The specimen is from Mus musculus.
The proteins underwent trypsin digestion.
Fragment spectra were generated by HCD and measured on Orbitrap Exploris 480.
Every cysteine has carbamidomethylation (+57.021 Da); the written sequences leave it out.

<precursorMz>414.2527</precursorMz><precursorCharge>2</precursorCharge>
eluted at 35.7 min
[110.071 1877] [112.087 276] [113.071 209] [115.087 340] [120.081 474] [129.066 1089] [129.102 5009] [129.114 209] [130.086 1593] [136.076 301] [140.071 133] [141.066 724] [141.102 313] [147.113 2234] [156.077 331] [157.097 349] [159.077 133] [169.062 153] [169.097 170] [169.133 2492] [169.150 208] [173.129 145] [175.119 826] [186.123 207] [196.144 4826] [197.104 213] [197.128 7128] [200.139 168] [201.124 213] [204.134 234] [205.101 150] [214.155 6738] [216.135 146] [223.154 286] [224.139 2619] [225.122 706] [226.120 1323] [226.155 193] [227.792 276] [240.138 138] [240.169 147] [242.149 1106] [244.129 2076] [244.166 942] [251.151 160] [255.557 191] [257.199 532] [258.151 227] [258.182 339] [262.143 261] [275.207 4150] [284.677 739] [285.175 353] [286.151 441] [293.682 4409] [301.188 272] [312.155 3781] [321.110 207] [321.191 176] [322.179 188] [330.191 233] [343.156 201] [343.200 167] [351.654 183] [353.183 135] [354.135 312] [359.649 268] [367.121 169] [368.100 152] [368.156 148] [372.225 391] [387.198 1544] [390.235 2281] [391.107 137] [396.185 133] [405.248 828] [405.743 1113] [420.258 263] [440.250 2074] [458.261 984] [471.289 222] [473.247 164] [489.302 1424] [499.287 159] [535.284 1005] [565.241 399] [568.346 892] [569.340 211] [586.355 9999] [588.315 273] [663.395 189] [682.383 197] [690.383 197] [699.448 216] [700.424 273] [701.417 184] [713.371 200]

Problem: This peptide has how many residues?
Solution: Residues: 7.

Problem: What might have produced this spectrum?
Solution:
  QLPVDKK: 99%

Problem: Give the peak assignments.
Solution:
| m/z | ion |
|---|---|
| 129.102 | y1-H2O |
| 130.086 | y1-NH3 |
| 147.113 | y1 |
| 169.133 | PV-CO internal |
| 197.128 | PV internal |
| 214.155 | a2 |
| 216.135 | DK-CO internal |
| 224.139 | b2-H2O |
| 225.122 | b2-NH3 |
| 242.149 | b2 |
| 244.129 | DK internal |
| 257.199 | y2-H2O |
| 258.182 | y2-NH3 |
| 275.207 | y2 |
| 284.677 | y5-H2O 2+ |
| 293.682 | y5 2+ |
| 312.155 | PVD internal |
| 321.191 | b3-H2O |
| 322.179 | b3-NH3 |
| 372.225 | y3-H2O |
| 390.235 | y3 |
| 405.248 | parent-H2O 2+ |
| 405.743 | parent-NH3 2+ |
| 420.258 | b4-H2O |
| 440.250 | PVDK internal |
| 471.289 | y4-H2O |
| 489.302 | y4 |
| 535.284 | b5-H2O |
| 568.346 | y5-H2O |
| 586.355 | y5 |

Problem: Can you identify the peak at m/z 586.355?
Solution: What appears at m/z 586.355 is y5, namely the last 5 residues (PVDKK), charge 1+.